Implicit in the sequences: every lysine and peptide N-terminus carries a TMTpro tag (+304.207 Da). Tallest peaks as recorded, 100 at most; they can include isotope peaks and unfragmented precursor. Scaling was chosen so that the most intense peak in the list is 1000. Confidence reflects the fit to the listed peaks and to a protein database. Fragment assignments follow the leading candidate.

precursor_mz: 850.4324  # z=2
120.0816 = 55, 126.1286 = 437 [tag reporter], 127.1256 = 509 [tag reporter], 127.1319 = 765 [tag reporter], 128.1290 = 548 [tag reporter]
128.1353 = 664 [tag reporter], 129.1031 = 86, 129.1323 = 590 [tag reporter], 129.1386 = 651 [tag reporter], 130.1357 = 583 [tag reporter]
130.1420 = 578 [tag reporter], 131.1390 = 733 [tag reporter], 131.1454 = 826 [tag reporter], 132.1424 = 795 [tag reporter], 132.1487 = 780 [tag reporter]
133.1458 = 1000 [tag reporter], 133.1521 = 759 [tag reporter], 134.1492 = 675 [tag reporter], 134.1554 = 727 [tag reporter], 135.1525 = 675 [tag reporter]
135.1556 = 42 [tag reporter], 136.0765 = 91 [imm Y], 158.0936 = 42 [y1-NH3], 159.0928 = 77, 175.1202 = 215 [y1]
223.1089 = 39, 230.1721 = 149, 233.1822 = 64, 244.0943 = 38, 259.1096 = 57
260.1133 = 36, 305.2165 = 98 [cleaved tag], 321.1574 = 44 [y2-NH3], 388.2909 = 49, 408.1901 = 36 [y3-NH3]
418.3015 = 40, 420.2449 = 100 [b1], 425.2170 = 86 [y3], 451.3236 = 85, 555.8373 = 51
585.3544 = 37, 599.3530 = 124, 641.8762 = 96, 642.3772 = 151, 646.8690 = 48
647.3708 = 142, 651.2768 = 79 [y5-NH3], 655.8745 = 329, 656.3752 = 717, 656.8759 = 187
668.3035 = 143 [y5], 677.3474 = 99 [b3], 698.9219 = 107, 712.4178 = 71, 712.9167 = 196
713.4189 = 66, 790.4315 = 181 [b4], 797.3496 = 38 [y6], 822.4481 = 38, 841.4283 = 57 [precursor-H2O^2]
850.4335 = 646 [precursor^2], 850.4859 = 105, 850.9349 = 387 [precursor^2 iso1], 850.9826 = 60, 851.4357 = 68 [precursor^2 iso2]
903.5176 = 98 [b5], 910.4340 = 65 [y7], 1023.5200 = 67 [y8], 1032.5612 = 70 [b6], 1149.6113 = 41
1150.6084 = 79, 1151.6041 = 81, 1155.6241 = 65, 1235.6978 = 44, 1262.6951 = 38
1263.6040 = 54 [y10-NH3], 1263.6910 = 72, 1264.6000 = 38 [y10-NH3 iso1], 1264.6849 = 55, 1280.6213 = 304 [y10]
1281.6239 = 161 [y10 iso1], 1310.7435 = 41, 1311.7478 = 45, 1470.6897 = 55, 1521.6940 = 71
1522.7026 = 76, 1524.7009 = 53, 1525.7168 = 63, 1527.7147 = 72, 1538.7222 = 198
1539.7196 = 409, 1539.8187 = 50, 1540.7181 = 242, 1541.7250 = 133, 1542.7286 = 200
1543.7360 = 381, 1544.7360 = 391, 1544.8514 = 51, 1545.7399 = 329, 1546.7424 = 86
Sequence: DQELIENESYR (99%)
Modified residues: only the fixed ones | Elemental formula: C66[13C]7H115N17[15N]2O27 | Calculated mass: 1698.8385 Da | Bonds covered: 7 of 10 | Source protein: Serine-rich coiled-coil domain-containing protein 2 (Ccser2, Q3UHI0) | Protein positions: 363-373 | Precursor neutral mass: 1698.850 Da | Residues whose order the peaks leave open: Q2-E3, N7-E8, S9-Y10

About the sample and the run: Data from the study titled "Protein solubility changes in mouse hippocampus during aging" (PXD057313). Derived from Mus musculus. Protein digestion was performed with trypsin. Fragment spectra were generated by HCD and measured on Orbitrap Exploris 480.